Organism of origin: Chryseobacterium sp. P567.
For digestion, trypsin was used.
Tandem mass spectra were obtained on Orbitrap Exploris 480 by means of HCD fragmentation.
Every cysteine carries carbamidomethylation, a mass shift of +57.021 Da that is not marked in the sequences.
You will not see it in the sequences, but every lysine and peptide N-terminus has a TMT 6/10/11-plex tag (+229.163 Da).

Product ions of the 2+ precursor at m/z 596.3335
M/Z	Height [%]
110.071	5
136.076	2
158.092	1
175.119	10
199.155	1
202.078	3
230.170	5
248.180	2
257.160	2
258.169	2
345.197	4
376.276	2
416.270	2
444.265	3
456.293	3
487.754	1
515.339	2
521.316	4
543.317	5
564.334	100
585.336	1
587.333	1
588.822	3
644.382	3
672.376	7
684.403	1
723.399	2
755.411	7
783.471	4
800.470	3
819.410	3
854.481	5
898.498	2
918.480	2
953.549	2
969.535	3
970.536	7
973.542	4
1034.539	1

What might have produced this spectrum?
  DVVEM[+15.9949]VVR | confident, 99%

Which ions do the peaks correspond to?
| m/z | ion |
|---|---|
| 175.119 | y_1 |
| 345.197 | b_1 |
| 444.265 | b_2 |
| 672.376 | b_4 |
| 819.410 | b_5 |
| 918.480 | b_6 |
| 158.092 | y_1-NH3 |
| 257.160 | y_2-NH3 |
| 456.293 | y_4-CH4SO |
| 585.336 | y_5-CH4SO |
| 684.403 | y_6-CH4SO |
| 783.471 | y_7-CH4SO |
| 755.411 | b_5-CH4SO |
| 854.481 | b_6-CH4SO |
| 953.549 | b_7-CH4SO |
| 416.270 | a_2 |
| 515.339 | a_3 |
| 644.382 | a_4 |
| 564.334 | precursor-CH4SO^2+ |
| 587.333 | precursor-H2O^2+ |
| 230.170 | intact tag |

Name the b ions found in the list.
b1, b2, b4, b5 and b6.

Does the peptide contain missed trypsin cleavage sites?
The peptide contains none.

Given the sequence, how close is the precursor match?
Compared with the calculated m/z (596.3339), the error amounts to -0.6 ppm.

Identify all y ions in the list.
y1.